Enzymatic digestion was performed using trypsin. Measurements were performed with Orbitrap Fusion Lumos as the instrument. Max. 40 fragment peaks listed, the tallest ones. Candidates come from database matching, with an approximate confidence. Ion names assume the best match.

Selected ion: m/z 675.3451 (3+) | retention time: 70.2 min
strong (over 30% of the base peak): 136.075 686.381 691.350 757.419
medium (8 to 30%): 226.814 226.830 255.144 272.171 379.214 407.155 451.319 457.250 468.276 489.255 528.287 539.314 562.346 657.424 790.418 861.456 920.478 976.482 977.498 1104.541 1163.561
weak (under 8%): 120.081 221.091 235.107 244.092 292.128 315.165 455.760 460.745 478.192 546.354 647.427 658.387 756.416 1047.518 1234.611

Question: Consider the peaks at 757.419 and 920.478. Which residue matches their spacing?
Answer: It works out to 163.059, which fits tyrosine (Y) (residue mass 163.063).

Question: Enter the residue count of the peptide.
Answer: Its length is 16 residues.

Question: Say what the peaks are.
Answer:
| m/z | ion |
|---|---|
| 272.171 | y2 |
| 457.250 | y4 |
| 528.287 | y5 |
| 691.350 | y6 |
| 790.418 | y7 |
| 861.456 | y8 |
| 976.482 | y9 |
| 1047.518 | y10 |
| 1104.541 | y11 |
| 468.276 | b1 |
| 539.314 | b2 |
| 686.381 | b3 |
| 757.419 | b4 |
| 920.478 | b5 |
| 977.498 | b6 |
| 1163.561 | b8 |
| 1234.611 | b9 |
| 255.144 | y2-NH3 |
| 658.387 | a3 |
| 221.091 | int(YG) |
| 235.107 | int(AY) |
| 244.092 | int(GAD) |
| 292.128 | int(AYG) |
| 407.155 | int(YGAD) |
| 120.081 | F immonium |
| 136.075 | Y immonium |

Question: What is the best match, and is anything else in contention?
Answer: [TMTpro]-YAFAYGADAVYAGQPR
Posterior probability: 99%

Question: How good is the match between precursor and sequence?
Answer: Calc. m/z 675.3447, error +0.5 ppm.

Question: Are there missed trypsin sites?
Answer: The peptide contains none.

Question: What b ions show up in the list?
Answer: b1, b2, b3, b4, b5, b6, b8 and b9.

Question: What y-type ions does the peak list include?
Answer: y2, y4, y5, y6, y7, y8, y9, y10 and y11.